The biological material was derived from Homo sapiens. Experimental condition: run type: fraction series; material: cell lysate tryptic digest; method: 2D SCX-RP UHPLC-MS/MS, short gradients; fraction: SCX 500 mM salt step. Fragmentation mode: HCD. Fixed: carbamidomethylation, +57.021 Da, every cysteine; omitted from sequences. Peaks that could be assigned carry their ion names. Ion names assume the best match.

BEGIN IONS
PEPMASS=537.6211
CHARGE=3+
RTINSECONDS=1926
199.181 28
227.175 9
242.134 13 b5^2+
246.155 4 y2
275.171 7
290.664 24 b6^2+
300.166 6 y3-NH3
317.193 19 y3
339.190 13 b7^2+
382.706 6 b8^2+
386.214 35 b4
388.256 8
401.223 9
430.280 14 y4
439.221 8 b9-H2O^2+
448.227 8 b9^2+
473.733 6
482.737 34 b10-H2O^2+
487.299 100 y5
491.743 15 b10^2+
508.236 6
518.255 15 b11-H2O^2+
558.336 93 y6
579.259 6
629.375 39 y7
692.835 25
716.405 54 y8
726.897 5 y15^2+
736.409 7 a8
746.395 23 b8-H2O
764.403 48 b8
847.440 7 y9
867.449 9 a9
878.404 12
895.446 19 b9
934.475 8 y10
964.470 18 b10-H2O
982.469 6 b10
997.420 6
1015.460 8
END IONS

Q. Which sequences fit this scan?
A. GTARPPPSMSAAGLAAR
ID confidence: 99%

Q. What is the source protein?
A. Serine/arginine repetitive matrix protein 2 (SRRM2, Q9UQ35), residues 2191 to 2207.

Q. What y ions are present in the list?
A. y2, y3, y4, y5, y6, y7, y8, y9, y10 and y15.

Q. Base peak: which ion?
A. The signal at m/z 487.299 corresponds to y5, namely the last 5 residues (GLAAR), charge 1+.